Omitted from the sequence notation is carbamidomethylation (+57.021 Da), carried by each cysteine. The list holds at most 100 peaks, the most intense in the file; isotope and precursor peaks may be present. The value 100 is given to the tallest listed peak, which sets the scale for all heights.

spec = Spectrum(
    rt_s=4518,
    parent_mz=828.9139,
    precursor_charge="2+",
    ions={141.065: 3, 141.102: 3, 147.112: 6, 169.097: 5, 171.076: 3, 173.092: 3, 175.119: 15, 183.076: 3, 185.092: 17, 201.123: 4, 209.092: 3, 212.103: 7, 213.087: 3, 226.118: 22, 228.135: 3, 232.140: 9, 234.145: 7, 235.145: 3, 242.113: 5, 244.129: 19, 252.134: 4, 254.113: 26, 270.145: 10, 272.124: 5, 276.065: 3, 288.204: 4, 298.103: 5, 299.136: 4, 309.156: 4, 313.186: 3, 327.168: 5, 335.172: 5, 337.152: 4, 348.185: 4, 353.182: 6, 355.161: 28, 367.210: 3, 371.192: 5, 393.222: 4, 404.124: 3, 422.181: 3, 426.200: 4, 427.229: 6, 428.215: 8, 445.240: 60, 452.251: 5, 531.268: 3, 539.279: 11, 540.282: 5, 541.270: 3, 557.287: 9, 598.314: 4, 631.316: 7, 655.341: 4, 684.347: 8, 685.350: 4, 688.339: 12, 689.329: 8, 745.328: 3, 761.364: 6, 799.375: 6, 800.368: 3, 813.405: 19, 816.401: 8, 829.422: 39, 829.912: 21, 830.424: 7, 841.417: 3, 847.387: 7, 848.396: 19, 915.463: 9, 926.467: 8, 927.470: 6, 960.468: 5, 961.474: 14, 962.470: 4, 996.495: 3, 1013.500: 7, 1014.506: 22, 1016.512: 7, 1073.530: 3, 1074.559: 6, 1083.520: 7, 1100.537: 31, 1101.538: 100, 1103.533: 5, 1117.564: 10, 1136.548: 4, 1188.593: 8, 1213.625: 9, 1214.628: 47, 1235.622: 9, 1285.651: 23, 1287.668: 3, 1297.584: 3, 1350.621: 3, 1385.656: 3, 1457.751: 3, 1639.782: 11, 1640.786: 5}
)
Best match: EADKISSLEQYAFR (0.99)
Modifications: none | Monoisotopic mass: 1655.8155 Da | Backbone bonds with an ion: 9 of 13 | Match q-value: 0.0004 | Protein: T-complex protein 1 subunit epsilon (g.34502, A0A1B6GHV6) | Location: 437-450 | Observed mass: 1655.813 Da | Stretches of unproven order: E1-K4, A12-F13
Fragment matches: 173.092 a2+, 175.119 y1+, 183.076 b2-H2O+, 298.103 b3-H2O+, 353.182 internal-LEQ-H2O, 371.192 internal-LEQ, 393.222 y3+, 426.200 b4-H2O+, 539.279 b5-H2O+, 540.282 b5-H2O+ iso1, 557.287 b5+, 598.314 y10-H2O++, 684.347 y5+, 685.350 y5+ iso1, 813.405 y6+, 926.467 y7+, 927.470 y7+ iso1, 996.495 y8-NH3+, 1013.500 y8+, 1083.520 b10-H2O+, 1100.537 y9+, 1101.538 b10+, 1213.625 y10+

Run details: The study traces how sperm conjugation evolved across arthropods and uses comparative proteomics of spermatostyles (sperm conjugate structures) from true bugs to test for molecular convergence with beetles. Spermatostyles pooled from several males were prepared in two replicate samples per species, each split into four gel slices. The protein sample was treated with trypsin for digestion. Spectra were acquired on Orbitrap Fusion Lumos.